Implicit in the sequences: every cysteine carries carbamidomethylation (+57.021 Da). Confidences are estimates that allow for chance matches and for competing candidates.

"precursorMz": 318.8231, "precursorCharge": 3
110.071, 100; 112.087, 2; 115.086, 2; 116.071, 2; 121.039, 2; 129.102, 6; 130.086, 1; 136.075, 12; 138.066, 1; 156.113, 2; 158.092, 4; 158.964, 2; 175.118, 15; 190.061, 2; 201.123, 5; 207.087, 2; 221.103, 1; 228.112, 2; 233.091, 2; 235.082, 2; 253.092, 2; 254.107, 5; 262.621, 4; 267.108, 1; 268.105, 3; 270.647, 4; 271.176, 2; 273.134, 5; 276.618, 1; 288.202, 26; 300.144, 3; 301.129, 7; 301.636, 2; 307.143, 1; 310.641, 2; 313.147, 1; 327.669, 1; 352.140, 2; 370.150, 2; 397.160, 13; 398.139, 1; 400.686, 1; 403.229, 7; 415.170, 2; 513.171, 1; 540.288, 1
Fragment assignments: {"y1": 175.118, "y2": 288.202, "y3": 403.229, "y4": 540.288, "y4^2+": 270.647, "y5^2+": 327.669, "b2": 301.129, "b3": 415.170, "b4^2+": 276.618, "y1-NH3": 158.092, "y2-NH3": 271.176, "y6-NH3^2+": 400.686, "b3-H2O": 397.160, "b4-NH3^2+": 268.105, "a2": 273.134, "parent-NH3^3+": 313.147, "int(HD)": 253.092, "H immonium": 110.071, "R-NH3 immonium": 112.087, "Y immonium": 136.075}
Proposed peptides: {"HYNHDLR": "near certain"}
Intensity explained: 79%
Backbone bonds with an ion: 5 of 6
Measured neutral mass: 953.447 Da

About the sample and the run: The sample material stems from Rattus norvegicus. Proteins were cut into peptides with trypsin.